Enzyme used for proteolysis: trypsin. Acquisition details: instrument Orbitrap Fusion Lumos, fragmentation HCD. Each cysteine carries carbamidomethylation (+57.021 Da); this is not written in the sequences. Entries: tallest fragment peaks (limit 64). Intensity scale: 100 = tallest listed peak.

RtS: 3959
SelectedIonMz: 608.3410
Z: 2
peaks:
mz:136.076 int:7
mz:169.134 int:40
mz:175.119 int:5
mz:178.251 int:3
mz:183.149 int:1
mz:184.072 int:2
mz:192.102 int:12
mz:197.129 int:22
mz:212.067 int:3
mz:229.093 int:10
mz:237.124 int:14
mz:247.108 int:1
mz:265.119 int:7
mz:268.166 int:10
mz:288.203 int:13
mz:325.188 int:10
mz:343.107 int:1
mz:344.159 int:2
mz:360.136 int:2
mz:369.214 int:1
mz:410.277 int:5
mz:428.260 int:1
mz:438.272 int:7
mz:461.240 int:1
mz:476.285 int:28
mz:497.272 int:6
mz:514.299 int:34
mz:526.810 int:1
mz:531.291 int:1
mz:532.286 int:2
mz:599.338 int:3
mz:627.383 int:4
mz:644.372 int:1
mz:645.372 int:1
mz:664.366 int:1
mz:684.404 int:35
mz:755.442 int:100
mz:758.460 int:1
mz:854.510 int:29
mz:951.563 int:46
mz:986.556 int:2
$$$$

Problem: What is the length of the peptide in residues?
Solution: The peptide is 11 residues long.

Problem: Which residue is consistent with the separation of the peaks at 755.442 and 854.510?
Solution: The match is valine (V): gap 99.068, residue mass 99.068.

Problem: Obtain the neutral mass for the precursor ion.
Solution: 1214.667 Da, obtained as 2 × (m/z − 1.00728).

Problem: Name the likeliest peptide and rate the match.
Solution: YTPVAGIPELR 99%

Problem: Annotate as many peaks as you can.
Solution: 136.076 = immonium Y, 169.134 = internal PV-28, 175.119 = y1, 197.129 = internal PV, 237.124 = a2, 247.108 = b2-18, 265.119 = b2, 268.166 = internal PVA, 288.203 = y2, 325.188 = internal PVAG, 344.159 = b3-18, 369.214 = internal TPVA, 438.272 = internal PVAGI, 461.240 = b4, 476.285 = y9(2+), 497.272 = y4-17, 514.299 = y4, 526.810 = y10(2+), 599.338 = parent-18(2+), 627.383 = y5, 684.404 = y6, 755.442 = y7, 854.510 = y8, 951.563 = y9